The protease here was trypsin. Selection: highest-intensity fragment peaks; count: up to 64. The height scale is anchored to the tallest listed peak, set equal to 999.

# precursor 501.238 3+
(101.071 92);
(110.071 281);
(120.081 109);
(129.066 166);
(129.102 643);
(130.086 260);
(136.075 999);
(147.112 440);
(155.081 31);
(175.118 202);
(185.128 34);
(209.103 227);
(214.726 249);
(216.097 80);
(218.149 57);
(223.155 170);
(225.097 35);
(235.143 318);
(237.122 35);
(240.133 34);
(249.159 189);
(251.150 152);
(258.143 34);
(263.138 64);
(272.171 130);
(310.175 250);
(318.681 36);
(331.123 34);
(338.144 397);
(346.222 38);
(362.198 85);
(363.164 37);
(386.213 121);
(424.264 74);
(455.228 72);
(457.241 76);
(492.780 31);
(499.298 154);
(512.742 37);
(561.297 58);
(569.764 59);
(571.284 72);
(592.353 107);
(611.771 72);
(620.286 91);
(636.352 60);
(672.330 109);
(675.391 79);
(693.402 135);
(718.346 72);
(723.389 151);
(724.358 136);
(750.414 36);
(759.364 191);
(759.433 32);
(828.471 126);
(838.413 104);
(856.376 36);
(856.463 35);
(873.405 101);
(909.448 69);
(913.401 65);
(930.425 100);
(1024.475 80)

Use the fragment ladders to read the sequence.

Given a precursor m/z of 501.238 and a charge of 3+, the neutral mass equals 1500.692 Da.

y ladder, starting at 19.018 for water plus a proton, read from the C-terminus:
y1 175.118: +156.100 = R
y2 272.171: +97.053 = P
y3 386.213: +114.042 = N
y4 499.298: +113.085 = L/I
y5 636.352: +137.054 = H
y6 723.389: +87.037 = S
y7 838.413: +115.024 = D
y8 909.448: +71.035 = A
y9 1024.475: +115.027 = D
Going from the last y ion to the whole peptide (MH+): 477.22 = an unassigned stretch

Combined: (477.22 Da)DADSHLNPR. These steps give only the mass of each gap. Each L may be isoleucine.

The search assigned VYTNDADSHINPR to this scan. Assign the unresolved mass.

Gap 477.22 -> VYTN (477.222)
The whole peptide comes to 1500.696 Da, against 1500.692 measured.

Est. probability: 0.99
Peak identities:
H immonium: 110.071
Y immonium: 136.075
y1: 175.118
a2: 235.143
b2: 263.138
y2: 272.171
y5^2: 318.681
int(TND): 331.123
y6^2: 362.198
y3: 386.213
y8^2: 455.228
y4: 499.298
y9^2: 512.742
y10^2: 569.764
y11-NH3^2: 611.771
y11^2: 620.286
y5: 636.352
y6: 723.389
y7: 838.413
y8: 909.448
y9: 1024.475